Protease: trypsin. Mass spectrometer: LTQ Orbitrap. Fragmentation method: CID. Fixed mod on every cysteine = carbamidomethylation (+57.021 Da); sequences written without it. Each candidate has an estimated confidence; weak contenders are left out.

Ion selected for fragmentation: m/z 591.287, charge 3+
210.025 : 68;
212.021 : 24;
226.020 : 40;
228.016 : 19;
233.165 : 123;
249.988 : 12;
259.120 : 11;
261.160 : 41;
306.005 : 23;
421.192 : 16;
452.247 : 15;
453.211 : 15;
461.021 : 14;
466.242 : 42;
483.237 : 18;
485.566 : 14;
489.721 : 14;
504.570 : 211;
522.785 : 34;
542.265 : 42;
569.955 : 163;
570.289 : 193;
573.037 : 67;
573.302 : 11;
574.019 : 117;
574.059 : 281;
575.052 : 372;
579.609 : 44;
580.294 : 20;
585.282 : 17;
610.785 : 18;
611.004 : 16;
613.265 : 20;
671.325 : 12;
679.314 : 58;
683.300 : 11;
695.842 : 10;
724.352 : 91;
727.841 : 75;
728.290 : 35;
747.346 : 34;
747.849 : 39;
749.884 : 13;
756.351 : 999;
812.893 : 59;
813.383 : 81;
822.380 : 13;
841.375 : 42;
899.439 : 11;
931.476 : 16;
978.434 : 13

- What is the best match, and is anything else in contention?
  FIGPHLEHLDM[Oxidation]FGDK
Assignment confidence: confident
Could also be: none

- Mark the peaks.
  233.165 = a2+; 261.160 = b2+; 421.192 = y7++; 466.242 = b8++; 485.566 = y12+++; 489.721 = y8++; 504.570 = y13+++; 522.785 = b9++; 542.265 = y14+++; 569.955 = parent-CH4SO+++; 570.289 = parent-CH4SO+++ 13C; 580.294 = b10++; 585.282 = parent-H2O+++; 610.785 = y10++; 613.265 = y5+; 679.314 = y11++; 695.842 = y12-CH4SO++; 724.352 = y13-CH4SO++; 727.841 = y12++; 728.290 = y6+; 747.346 = y13-H2O++; 747.849 = y13-H2O++ 13C; 756.351 = y13++; 812.893 = y14++; 841.375 = y7+; 931.476 = b8+; 978.434 = y8+